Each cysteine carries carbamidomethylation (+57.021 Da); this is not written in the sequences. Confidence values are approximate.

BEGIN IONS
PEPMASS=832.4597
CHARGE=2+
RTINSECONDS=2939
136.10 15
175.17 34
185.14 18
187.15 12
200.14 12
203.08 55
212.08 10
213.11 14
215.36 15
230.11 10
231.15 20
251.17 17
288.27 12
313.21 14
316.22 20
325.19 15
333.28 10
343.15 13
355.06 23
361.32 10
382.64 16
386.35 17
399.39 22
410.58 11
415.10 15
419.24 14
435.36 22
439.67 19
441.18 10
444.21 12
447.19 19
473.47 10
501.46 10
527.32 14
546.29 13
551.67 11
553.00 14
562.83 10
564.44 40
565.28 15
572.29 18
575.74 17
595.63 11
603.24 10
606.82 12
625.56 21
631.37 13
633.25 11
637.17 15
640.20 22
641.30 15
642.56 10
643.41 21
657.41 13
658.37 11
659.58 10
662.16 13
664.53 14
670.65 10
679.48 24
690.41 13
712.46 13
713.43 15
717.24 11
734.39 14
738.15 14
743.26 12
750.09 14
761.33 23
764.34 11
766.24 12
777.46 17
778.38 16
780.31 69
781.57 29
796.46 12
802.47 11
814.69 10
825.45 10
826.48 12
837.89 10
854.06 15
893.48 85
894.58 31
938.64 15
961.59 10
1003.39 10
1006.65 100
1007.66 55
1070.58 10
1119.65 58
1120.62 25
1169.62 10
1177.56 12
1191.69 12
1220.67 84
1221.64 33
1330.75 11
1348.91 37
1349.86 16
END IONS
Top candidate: MAIQTLLITDELFR
Assignment confidence: 99%
Not ruled out: none
Elemental formula: C75H126N18O22S
Monoisotopic mass: 1662.9015 Da
Intensity explained: 46%
Backbone bonds with an ion: 10 of 13
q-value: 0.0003
Order not shown by the fragments: M1-A2, L12-R14
Fragment annotation:
mz,ion
175.17,y1+ or a2+
185.14,b2-H2O+
203.08,b2+
288.27,a3+
316.22,b3+
435.36,y3+
444.21,b4+
527.32,b5-H2O+
564.44,y4+
565.28,y4+ 13C
658.37,b6+
679.48,y5+
780.31,y6+
893.48,y7+
894.58,y7+ 13C
1006.65,y8+
1007.66,y8+ 13C
1119.65,y9+
1120.62,y9+ 13C
1220.67,y10+
1221.64,y10+ 13C
1330.75,y11-H2O+
1348.91,y11+
1349.86,y11+ 13C

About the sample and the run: The sample derives from Arabidopsis thaliana. Conditions of this sample: treatment: CLE45 peptide; material: seedlings; dose: 20 nM; time: 2 h treatment; extract: anti-GFP immunoprecipitate, MAKR5 gel band 60-100 kDa. Digestion was done with trypsin. Instrument | Orbitrap Fusion. MS2 resolution: low (0.5 m/z tolerance).